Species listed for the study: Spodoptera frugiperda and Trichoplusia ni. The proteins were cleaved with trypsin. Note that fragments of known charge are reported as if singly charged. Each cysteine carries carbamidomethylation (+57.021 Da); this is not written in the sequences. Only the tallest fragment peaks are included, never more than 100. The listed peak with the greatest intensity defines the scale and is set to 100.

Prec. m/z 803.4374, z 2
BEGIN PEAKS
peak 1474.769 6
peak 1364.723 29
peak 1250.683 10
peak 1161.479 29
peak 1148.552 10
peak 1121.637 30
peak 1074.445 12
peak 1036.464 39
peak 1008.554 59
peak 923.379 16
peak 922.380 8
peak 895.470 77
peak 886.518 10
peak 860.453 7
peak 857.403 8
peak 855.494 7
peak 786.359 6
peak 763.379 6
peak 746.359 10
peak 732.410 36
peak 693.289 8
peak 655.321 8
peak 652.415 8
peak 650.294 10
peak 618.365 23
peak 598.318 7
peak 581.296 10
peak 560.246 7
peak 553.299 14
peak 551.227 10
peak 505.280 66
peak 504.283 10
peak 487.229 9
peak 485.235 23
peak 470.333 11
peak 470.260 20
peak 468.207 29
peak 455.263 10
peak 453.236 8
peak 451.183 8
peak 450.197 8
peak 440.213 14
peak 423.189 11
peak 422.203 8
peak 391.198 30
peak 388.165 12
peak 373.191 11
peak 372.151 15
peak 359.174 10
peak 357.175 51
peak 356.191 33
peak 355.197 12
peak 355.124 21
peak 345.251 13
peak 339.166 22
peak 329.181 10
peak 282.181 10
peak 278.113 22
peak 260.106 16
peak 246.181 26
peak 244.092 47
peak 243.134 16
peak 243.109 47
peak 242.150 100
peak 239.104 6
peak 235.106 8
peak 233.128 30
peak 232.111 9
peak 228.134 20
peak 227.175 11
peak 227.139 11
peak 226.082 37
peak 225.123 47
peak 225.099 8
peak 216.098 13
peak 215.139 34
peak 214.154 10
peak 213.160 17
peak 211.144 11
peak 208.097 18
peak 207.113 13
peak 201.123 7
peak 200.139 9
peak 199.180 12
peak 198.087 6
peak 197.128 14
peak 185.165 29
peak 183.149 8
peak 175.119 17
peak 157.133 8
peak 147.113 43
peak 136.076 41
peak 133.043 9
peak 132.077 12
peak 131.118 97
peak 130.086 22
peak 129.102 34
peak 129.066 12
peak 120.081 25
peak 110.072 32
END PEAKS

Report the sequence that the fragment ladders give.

A neutral mass of 1604.860 Da follows from the precursor at m/z 803.4374 with charge 2+.

y series, C-terminal residue first, counted from water plus a proton (19.018):
y1 147.113: +128.095 = K
y2 246.181: +99.068 = V
y3 345.251: +99.070 = V
y4 505.280: +160.029 = C(+57.02)
y5 618.365: +113.085 = L/I
y6 732.410: +114.045 = N
y7 895.470: +163.060 = Y
y8 1008.554: +113.084 = L/I
y9 1121.637: +113.083 = L/I
y10 1250.683: +129.046 = E
y11 1364.723: +114.040 = N
Subtract the last y ion from the whole peptide (MH+): 241.14 = possibly L/I + Q (order not shown)

Beginning at a proton (1.007), read the b ions from the N-terminus:
b2 242.150: +241.143 = possibly L/I + Q (order not shown)
b3 356.191: +114.041 = N
b4 485.235: +129.044 = E
b5 598.318: +113.083 = L/I

Together the steps give [241.143 Da]NELLYNLCVVK, with each open stretch written as its mass. Mass does not tell L from I, so L stands for either.

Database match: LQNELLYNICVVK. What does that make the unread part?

241.143 Da is LQ, whose residues add up to 241.143.
Peptide mass: 1604.860 Da (calculated).

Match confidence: 0.99
Matched peaks:
  147.11 y1
  246.18 y2
  345.25 y3
  505.28 y4
  618.37 y5
  732.41 y6
  895.47 y7
  1008.55 y8
  1121.64 y9
  1250.68 y10
  1364.72 y11
  242.15 b2
  356.19 b3
  485.24 b4
  598.32 b5
  129.10 y1-H2O
  130.09 y1-NH3
  1474.77 y12-H2O
  225.12 b2-NH3
  339.17 b3-NH3
  468.21 b4-NH3
  581.30 b5-NH3
  214.15 a2
  357.18 NEL internal
  359.17 CVV internal
  372.15 QNE internal
  373.19 ICV internal
  388.17 NIC internal
  391.20 LYN internal
  470.26 NELL internal
  504.28 LLYN internal
  551.23 YNIC internal
  133.04 Imm-C(cam)
  136.08 Imm-Y